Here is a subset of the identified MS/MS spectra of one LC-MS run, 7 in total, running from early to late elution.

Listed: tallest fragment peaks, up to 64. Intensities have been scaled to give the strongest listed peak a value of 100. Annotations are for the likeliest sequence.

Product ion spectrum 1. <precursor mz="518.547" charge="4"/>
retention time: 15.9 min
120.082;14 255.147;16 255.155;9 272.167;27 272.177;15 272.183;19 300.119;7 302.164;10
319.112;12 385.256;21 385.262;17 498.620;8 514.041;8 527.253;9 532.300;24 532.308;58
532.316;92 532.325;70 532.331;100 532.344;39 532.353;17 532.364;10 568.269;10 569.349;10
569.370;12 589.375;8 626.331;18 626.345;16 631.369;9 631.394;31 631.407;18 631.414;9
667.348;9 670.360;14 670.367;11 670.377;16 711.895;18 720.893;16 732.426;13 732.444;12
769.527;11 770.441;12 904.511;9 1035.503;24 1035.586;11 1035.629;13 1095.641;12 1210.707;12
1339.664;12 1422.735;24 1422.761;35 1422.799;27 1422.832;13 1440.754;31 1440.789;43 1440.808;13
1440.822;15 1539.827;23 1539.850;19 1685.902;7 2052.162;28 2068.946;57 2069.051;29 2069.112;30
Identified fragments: 272.167 y2, 385.256 y3, 532.325 y4, 631.394 y5, 732.444 y6, 569.349 b5, 1210.707 b12, 670.367 b13^2, 1440.789 b14, 720.893 b14^2, 1539.850 b15, 770.441 b15^2, 255.147 y2-NH3, 1422.761 b14-H2O, 711.895 b14-H2O^2, 514.041 prec-H2O^4, 120.082 imm(F)
Call: LRNGKPVTTGVSETVFLPR, probability 0.90
Residues the ladder does not order: L1-K5, P6-S12, P18-R19

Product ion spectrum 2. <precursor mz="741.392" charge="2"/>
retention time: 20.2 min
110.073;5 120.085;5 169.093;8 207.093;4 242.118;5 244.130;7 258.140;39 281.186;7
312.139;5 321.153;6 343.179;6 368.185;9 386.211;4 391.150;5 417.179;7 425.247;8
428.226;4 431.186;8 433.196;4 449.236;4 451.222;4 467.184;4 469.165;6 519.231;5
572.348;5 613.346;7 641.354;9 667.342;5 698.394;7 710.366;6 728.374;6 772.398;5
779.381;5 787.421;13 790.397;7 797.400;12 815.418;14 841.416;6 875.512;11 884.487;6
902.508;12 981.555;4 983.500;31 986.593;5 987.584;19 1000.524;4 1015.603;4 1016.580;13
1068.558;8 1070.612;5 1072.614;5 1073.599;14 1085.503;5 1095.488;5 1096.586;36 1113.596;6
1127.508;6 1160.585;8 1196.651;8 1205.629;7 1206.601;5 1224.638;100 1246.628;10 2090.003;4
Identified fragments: 258.140 y3, 386.211 y4, 244.130 b3, 728.374 b7, 815.418 b8, 983.500 b10, 1096.586 b11, 1224.638 b12, 710.366 b7-H2O, 797.400 b8-H2O, 1196.651 a12, 110.073 imm(H)
Call: SGVLFHSSPALQPAA, probability 0.90
Residues the ladder does not order: S1-V3, L4-S7, P9-A10, P13-A15

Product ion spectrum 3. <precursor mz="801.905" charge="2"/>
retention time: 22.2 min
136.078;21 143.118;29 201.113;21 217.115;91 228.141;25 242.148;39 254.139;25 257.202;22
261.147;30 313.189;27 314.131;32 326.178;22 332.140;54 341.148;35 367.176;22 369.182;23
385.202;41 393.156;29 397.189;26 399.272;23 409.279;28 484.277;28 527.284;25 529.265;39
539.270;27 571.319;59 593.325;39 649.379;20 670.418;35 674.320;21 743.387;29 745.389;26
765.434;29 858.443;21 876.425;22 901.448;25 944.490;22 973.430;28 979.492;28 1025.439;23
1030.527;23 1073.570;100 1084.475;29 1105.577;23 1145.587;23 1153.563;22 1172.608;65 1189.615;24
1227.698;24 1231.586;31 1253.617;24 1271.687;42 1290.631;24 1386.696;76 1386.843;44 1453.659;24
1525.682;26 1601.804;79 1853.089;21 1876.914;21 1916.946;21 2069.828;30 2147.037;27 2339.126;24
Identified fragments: 217.115 y2, 332.140 y3, 858.443 y8, 1290.631 y12, 242.148 b3, 313.189 b4, 529.265 b6, 944.490 b10, 1172.608 b12, 1271.687 b13, 1386.696 b14, 314.131 y3-H2O, 143.118 a2
Call: AVAATDCIAKEVVDPT, probability 0.99
Residues the ladder does not order: A1-A3, T5-D6, C7-I8, A9-K10, E11-V12, P15-T16

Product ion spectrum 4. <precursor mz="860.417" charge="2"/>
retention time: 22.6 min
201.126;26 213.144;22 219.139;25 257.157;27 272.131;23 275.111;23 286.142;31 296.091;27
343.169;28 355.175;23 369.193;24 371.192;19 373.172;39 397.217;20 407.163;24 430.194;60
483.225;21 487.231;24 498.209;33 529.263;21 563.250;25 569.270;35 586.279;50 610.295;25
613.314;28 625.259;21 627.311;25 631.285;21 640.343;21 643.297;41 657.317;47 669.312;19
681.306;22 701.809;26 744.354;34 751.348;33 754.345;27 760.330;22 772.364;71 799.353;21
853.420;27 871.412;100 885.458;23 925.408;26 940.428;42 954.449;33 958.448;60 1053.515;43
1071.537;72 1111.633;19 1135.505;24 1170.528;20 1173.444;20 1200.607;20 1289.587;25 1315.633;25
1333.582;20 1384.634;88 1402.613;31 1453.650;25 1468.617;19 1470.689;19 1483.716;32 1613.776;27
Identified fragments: 430.194 b4, 586.279 b6, 657.317 b7, 871.412 b9, 958.448 b10, 1071.537 b11, 1402.613 b14, 701.809 b14^2, 751.348 b15^2, 201.126 y2-H2O, 631.285 y6-H2O, 754.345 b8-H2O, 853.420 b9-H2O, 940.428 b10-H2O, 1053.515 b11-H2O, 1384.634 b14-H2O, 1483.716 b15-H2O, 373.172 int ADVS
Call: ADKDGVADVSIEDSVIS, probability 0.99
Residues the ladder does not order: A1-D4, G5-V6, D8-V9, E12-S14, I16-S17

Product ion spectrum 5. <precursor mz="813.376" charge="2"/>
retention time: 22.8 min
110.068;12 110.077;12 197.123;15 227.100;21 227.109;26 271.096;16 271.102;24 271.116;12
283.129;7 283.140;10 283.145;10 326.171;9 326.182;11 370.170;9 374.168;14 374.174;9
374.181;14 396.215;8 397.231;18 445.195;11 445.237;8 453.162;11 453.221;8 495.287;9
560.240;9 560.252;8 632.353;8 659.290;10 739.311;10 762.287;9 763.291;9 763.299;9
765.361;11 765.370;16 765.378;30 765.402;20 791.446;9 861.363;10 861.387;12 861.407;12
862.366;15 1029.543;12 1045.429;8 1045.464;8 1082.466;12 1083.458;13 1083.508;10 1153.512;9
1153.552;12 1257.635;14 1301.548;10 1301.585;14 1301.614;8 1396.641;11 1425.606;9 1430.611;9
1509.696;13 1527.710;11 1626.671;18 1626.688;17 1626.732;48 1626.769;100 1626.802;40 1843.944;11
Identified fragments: 271.102 y2, 370.170 y3, 765.378 y7, 1082.466 y10, 1153.512 y11, 326.171 b3, 659.290 b6, 861.363 b8, 110.068 imm(H)
Call: VPEFADSDPANIVHD, probability 0.90
Residues the ladder does not order: V1-E3, S7-D8, P9-I12, H14-D15

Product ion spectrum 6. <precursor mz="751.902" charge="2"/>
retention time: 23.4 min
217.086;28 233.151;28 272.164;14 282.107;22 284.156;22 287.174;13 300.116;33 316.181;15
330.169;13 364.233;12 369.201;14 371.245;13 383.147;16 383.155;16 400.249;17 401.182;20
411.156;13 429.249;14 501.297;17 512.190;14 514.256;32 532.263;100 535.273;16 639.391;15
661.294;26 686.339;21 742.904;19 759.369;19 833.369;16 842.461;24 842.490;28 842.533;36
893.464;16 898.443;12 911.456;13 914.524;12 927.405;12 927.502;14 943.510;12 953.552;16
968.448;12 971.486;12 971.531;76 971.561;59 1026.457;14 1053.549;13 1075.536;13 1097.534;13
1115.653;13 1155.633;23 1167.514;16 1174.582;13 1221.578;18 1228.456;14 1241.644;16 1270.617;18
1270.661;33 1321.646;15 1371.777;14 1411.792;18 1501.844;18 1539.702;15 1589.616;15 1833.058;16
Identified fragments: 233.151 y2, 532.263 y5, 661.294 y6, 287.174 b3, 400.249 b4, 501.297 b5, 842.490 b8, 971.531 b9, 1155.633 b11, 1270.661 b12, 330.169 y3-H2O, 514.256 y5-H2O, 742.904 prec-H2O^2, 282.107 int PSD-H2O, 300.116 int PSD
Call: GKTITLEVEPSDTI, probability 0.99
Residues the ladder does not order: G1-T3, L6-V8, P10-S11, T13-I14

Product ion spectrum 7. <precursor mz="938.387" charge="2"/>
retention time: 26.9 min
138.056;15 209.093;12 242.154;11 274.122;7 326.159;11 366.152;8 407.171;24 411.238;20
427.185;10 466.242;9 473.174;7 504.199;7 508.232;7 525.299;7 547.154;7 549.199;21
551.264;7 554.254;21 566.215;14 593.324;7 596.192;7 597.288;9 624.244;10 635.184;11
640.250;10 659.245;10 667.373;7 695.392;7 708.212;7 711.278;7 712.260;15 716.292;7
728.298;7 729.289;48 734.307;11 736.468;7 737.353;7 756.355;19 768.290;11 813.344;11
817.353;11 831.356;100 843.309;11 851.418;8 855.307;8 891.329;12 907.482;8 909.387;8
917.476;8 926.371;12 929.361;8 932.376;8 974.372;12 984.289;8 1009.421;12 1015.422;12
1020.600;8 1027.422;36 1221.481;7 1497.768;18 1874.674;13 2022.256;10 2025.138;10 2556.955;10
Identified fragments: 734.307 y7, 831.356 y8, 209.093 b2, 566.215 b5, 729.289 b6, 716.292 y7-H2O, 813.344 y8-H2O, 549.199 b5-NH3, 711.278 b6-H2O, 712.260 b6-NH3, 926.371 b8-H2O, 1027.422 b9-H2O
Call: [-17.0265]-QPENNYNTTPPMLDSDG, probability 0.90
Residues the ladder does not order: Q1-P2, E3-N5, N7-T9, P11-G17

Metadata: Material from Homo sapiens was analysed. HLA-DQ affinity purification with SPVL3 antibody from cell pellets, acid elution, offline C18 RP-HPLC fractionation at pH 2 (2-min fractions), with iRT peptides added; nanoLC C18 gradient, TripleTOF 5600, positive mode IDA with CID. The workflow contained no protease digestion step. MS/MS acquired on TripleTOF 5600.